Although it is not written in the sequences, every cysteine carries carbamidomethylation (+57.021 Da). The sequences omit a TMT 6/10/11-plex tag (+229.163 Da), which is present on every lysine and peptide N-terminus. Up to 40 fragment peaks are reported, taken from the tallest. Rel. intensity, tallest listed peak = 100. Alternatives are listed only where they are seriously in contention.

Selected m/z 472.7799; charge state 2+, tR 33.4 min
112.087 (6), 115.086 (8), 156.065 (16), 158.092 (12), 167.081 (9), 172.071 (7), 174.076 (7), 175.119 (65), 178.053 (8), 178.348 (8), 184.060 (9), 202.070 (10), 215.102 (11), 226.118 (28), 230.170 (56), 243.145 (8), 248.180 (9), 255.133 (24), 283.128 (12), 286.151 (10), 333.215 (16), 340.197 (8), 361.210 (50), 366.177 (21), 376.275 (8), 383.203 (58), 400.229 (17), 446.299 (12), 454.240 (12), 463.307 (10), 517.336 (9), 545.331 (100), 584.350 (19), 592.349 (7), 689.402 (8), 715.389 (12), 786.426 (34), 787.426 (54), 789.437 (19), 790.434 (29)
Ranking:
#1 MALPGAR (55%)
Peak identities:
175.119: y1
400.229: y4
584.350: y6
361.210: b1
545.331: b3
158.092: y1-NH3
286.151: y3-NH3
383.203: y4-NH3
333.215: a1
517.336: a3
226.118: int(PGA)
112.087: imm. R-NH3
230.170: tag ion

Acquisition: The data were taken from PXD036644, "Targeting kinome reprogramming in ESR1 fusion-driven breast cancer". The study's record names Homo sapiens and Mus musculus. Conditions of this sample: material: patient-derived xenograft tumor; clinical group: ER-positive breast cancer; fraction: 04. The proteins were cleaved with trypsin. Instrument: LTQ Orbitrap, HCD.